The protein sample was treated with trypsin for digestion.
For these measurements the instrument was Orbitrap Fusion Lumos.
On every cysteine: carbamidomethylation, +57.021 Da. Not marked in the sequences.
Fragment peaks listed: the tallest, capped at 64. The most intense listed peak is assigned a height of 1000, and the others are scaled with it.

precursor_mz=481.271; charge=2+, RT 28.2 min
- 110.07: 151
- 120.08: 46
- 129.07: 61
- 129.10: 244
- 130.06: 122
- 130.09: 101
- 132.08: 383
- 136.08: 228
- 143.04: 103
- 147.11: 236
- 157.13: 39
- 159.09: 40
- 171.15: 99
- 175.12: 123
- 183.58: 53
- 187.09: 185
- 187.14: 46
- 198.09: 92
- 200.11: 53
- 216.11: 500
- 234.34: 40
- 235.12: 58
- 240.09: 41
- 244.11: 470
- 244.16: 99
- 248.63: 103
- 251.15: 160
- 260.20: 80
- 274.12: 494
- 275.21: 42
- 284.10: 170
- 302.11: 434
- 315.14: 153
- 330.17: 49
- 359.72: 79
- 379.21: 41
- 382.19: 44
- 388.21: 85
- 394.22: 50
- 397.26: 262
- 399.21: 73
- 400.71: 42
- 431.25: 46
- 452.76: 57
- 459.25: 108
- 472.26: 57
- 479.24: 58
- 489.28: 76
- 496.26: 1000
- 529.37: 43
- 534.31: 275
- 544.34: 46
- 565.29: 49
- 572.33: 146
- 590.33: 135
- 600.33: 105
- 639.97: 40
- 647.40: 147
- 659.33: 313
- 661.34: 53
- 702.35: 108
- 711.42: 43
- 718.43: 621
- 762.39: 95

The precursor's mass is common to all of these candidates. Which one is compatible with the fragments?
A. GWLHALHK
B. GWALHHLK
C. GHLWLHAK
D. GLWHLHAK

Selected: B, GWALHHLK. Matches among the b and y ions: 7 for A, 12 for B, 2 for C and 2 for D.

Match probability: 99%
Fragment matches: 718.43 [y6], 216.11 [a2], 244.11 [b2], 534.31 [y4], 397.26 [y3], 129.10 [y1-18], 147.11 [y1], 315.14 [b3], 110.07 [Imm-H], 647.40 [y5], 702.35 [b6], 459.25 [int(ALHH)], 130.09 [y1-17], 388.21 [int(LHH)], 260.20 [y2], 359.72 [y6^2], 399.21 [b7-18^2], 452.76 [y7^2], 565.29 [b5], 159.09 [Imm-W]